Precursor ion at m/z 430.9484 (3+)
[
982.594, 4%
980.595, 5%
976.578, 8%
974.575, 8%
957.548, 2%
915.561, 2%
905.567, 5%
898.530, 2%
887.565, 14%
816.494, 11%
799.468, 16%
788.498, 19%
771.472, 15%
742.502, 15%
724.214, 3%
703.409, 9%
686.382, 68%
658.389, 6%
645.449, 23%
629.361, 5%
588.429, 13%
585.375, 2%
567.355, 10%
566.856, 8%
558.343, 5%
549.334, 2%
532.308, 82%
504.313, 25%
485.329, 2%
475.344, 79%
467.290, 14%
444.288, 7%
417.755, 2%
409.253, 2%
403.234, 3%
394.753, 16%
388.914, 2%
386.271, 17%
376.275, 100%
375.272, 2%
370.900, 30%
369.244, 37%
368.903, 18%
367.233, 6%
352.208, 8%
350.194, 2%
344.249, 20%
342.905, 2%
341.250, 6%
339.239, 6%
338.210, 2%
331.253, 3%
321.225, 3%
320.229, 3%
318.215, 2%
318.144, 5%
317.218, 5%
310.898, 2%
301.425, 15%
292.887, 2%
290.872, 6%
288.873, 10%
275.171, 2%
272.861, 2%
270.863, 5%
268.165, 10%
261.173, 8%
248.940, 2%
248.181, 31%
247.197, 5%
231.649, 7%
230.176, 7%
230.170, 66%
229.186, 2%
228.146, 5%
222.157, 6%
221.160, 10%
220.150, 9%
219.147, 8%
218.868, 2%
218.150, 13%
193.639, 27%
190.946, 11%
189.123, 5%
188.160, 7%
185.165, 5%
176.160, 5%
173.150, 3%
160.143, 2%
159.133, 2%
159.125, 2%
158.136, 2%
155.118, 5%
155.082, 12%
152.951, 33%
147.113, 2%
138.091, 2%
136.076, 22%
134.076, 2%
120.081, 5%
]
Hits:
- (+229.16)-RYPGLVK(+229.16) | low, 50%
- (+229.16)-RYPGIVK(+229.16) | low, 50%
Leucine and isoleucine cannot be told apart here.
Measured neutral mass: 1289.823 Da
Peak identities for the first candidate:
136.076	immonium Y
155.082	int. PG
193.639	b1 2+
230.170	tag ion
268.165	int. PGL
275.171	b2 2+
318.144	int. YPG
352.208	b4 2+
367.233	int. PGLV
376.275	y1
386.271	b1
475.344	y2
532.308	b2-NH3
549.334	b2
588.429	y3
629.361	b3-NH3
645.449	y4
686.382	b4-NH3
703.409	b4
742.502	y5
788.498	a5
799.468	b5-NH3
816.494	b5
887.565	a6
898.530	b6-NH3
905.567	y6
915.561	b6

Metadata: Source organism: Mus musculus. Hippocampus extracted with RIPA; insoluble pellet in 8 M urea/2% SDS, in-gel digestion, TMT labeling, basic pH RP-HPLC into 80 fractions, 2.5 h C18 nanoLC gradient, Q Exactive HF data-dependent MS/MS. Recorded for this sample: run type: fraction series; material: hippocampus; time: 12 months of age; extract: RIPA-insoluble fraction (8 M urea, 2% SDS); tmt mix: wild type and N40K transgenic; fraction: 25. For digestion, trypsin was used. Recorded with HCD fragmentation (instrument: Q Exactive HF).